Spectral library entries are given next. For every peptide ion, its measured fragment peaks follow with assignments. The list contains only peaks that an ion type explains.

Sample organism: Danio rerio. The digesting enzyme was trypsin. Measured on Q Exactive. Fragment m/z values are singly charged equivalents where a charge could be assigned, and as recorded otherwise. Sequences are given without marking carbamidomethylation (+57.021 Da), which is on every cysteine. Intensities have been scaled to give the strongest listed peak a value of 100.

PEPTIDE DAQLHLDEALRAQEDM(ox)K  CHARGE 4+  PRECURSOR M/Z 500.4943
101.071 17 Imm-Q
102.055 5 Imm-E
110.072 52 Imm-H
129.102 49 y1-18
130.086 16 y1-17
147.112 14 y1
159.076 100 a2
169.060 5 b2-18
187.072 25 b2
230.150 32 y2-64
294.148 42 y2
364.235 4 internal LHL
562.278 8 y14^3
629.309 11 y11-64^2
661.309 4 y11^2
1206.575 10 y10
1434.679 20 y12
1507.747 33 y13-64
1571.747 40 y13
Probability: 0.99

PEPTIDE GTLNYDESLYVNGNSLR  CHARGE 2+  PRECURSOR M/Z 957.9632
102.055 4 Imm-E
131.081 5 a2
136.076 25 Imm-Y
141.066 3 b2-18
159.076 6 b2
175.119 19 y1
183.114 3 internal SL-18
187.143 3 internal TL-28
200.139 4 internal LN-28
201.123 3 internal SL
215.139 5 internal TL
228.134 20 internal LN
250.119 9 internal NY-28
254.150 22 b3-18
272.159 4 b3
278.113 11 internal NY
288.205 5 y2
329.182 3 internal TLN
332.109 3 internal DES
368.191 2 b4-18
369.178 6 b4-17
375.235 8 y3
386.203 8 b4
393.138 4 internal NYD
532.242 5 b5-17
546.298 22 y5
549.268 8 b5
643.318 3 y6-17
647.269 6 b6-17
660.341 69 y6
759.411 55 y7
776.312 4 b7-17
905.443 4 y8-17
922.473 100 y8
1035.557 34 y9
1122.585 68 y10
1233.610 7 y11-18
1251.633 48 y11
1366.658 70 y12
1529.715 37 y13
Probability: 0.99

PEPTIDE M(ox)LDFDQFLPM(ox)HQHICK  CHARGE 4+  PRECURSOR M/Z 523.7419
101.071 11 Imm-Q
110.072 9 Imm-H
120.081 79 Imm-F
129.102 12 y1-18
130.086 4 y1-17
147.113 10 y1
197.128 6 b2-64
229.119 5 y5^3
233.132 10 a2
244.093 3 internal DQ
245.095 5 internal PM(ox)
261.127 12 b2
266.124 3 internal HQ
274.120 3 internal IC
307.143 24 y2
376.153 13 b3
379.210 2 internal QHI
411.705 3 y6^2
420.227 3 y3
485.226 3 y7^2
557.284 4 y4
638.247 8 b5
749.285 3 b6-17
760.354 3 internal PM(ox)HQHI
766.306 11 b6
822.400 11 y6
1002.493 44 y8-64
1066.491 100 y8
1115.574 4 y9-64
1179.579 6 y9
Probability: 0.99

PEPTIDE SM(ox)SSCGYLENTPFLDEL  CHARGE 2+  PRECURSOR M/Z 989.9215
102.055 14 Imm-E
120.081 41 Imm-F
132.102 10 y1
136.076 17 Imm-Y
171.076 7 b2-64
235.074 34 b2
243.134 75 y2-18
304.096 9 b3-18
322.107 11 b3
346.175 10 internal TPF
358.161 32 y3-18
358.212 30 internal PFL
391.124 14 b4-18
473.240 76 internal PFLD
489.255 8 y4
602.281 26 internal PFLDE
733.377 100 y6
771.240 13 b7-18
789.254 15 b7
834.421 12 y7
902.334 9 b8
1246.465 20 b11
Probability: 0.99

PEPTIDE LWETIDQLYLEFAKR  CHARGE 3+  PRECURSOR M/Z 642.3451
101.071 11 Imm-Q
102.055 11 Imm-E
120.081 36 Imm-F
136.076 37 Imm-Y
159.092 39 Imm-W
175.119 34 y1
187.144 27 internal TI-28
201.123 8 internal ID-28
213.087 12 internal ET-18
215.139 6 internal TI
229.118 15 internal ID
231.098 12 internal ET
242.149 10 internal QL
244.093 22 internal DQ
272.175 87 a2
300.171 54 b2
303.215 7 y2
316.131 7 internal WE
357.176 16 internal IDQ
374.250 10 y3
417.177 5 internal WET
458.224 6 internal TIDQ
512.249 5 b4-18
521.319 30 y4
650.362 48 y5
763.445 79 y6
813.433 23 y13^2
926.510 100 y7
1039.590 30 y8
1150.623 15 y9-17
1167.648 10 y9
1265.648 5 y10-17
1282.676 75 y10
1395.756 21 y11
1496.812 29 y12
1607.837 19 y13-18
Probability: 0.98